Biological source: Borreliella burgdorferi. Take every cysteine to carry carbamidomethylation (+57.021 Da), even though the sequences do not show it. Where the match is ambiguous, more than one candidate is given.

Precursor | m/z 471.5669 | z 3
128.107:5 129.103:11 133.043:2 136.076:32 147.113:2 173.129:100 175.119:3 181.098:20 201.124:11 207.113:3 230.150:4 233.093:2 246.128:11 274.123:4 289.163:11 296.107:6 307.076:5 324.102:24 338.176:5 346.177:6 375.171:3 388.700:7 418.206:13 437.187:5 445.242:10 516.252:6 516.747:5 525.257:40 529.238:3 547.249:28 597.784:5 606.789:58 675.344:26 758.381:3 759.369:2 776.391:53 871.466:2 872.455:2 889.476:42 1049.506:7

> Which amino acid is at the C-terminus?
Arginine (R)

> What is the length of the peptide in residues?
It has 12 residues.

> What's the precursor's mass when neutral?
Neutral mass: 1411.679 Da; formula: (m/z − 1.00728) × 3.

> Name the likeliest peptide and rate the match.
SIYCLTKEEGGR (prob. 99%)

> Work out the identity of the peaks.
133.04 [C(cam) immonium] | 136.08 [Y immonium] | 173.13 [a2] | 175.12 [y1] | 201.12 [b2] | 230.15 [internal TK] | 246.13 [internal CL-CO] | 274.12 [internal CL] | 289.16 [y3] | 296.11 [internal YC-CO] | 324.10 [internal YC] | 338.18 [y6^2] | 346.18 [b3-H2O] | 375.17 [internal CLT] | 388.70 [y7^2] | 418.21 [y4] | 437.19 [internal IYC] | 445.24 [y8^2] | 516.25 [y9-H2O^2] | 516.75 [y9-NH3^2] | 525.26 [y9^2] | 529.24 [y5-H2O] | 547.25 [y5] | 597.78 [y10-H2O^2] | 606.79 [y10^2] | 675.34 [y6] | 758.38 [y7-H2O] | 759.37 [y7-NH3] | 776.39 [y7] | 871.47 [y8-H2O] | 872.46 [y8-NH3] | 889.48 [y8] | 1049.51 [y9]

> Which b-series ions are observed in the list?
b2.